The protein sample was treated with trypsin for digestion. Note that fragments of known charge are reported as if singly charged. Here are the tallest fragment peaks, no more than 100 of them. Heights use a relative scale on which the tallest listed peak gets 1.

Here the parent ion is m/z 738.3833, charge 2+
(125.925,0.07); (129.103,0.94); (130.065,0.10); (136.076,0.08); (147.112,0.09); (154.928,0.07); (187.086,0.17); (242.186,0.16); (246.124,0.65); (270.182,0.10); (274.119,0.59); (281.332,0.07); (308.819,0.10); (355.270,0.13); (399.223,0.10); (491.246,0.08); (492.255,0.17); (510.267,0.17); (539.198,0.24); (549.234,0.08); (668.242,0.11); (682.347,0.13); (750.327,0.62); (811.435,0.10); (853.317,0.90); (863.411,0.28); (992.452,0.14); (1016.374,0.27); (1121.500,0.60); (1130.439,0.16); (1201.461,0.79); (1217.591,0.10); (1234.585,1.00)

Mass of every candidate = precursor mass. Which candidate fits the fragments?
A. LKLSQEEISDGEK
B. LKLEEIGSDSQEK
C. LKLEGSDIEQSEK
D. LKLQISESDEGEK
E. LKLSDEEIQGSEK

B. A count of matched b and y ions gives 5 for A, 9 for B, 7 for C, 5 for D and 5 for E.

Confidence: 99%
Fragment annotation: y_1-H2O (129.10), y_1 (147.11), b_2 (242.19), b_3 (355.27), y_4 (491.25), y_7 (750.33), y_8 (863.41), y_9 (992.45), y_10 (1121.50), y_11 (1234.59)